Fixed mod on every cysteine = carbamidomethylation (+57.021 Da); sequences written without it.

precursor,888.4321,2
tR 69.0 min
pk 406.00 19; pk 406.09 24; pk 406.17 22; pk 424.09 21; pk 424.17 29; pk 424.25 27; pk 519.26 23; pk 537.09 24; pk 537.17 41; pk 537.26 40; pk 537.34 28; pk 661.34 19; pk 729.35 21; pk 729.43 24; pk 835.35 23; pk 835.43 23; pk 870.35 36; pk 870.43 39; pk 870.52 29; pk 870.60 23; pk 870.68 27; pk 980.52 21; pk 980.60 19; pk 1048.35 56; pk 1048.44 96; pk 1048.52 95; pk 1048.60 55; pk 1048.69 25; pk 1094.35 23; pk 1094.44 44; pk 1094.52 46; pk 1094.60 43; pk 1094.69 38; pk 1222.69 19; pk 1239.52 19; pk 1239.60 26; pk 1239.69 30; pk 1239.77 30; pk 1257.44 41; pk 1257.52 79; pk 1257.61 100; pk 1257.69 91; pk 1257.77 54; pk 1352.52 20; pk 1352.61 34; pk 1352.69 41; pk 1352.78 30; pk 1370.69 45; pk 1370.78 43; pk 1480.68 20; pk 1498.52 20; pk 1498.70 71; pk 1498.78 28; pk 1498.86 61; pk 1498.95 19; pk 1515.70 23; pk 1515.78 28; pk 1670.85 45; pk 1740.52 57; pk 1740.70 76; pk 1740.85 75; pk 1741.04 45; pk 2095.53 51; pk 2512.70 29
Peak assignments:
- 406.09: b3
- 424.17: y3
- 519.26: b4
- 537.17: y4
- 980.52: y8
- 1094.52: y9
- 1222.69: b10-NH3
- 1239.77: b10
- 1257.61: y10
- 1352.69: b11
- 1370.69: y11
- 1480.68: y12-H2O
- 1498.70: y12
- 1515.78: b12
Match: NYQIYNSNEILYNK (prob. 99%)
Modifications: none; Formula: C80H118N20O26; Share of listed intensity explained: 22%; Bond coverage: 8 of 13; Protein: Lipo family protein (TS59_0255, A0AAE2EHW4); Protein positions: 632-645; Cleavage: one end was not made by the enzyme

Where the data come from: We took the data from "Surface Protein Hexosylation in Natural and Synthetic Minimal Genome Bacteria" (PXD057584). The study's record names Mycoplasmoides genitalium G37 and Mycoplasma mycoides subsp. capri str. GM12. Digestion enzyme: trypsin. Instrument: LTQ Orbitrap Velos Pro. Low-resolution MS/MS; allow 0.5 m/z on fragment masses.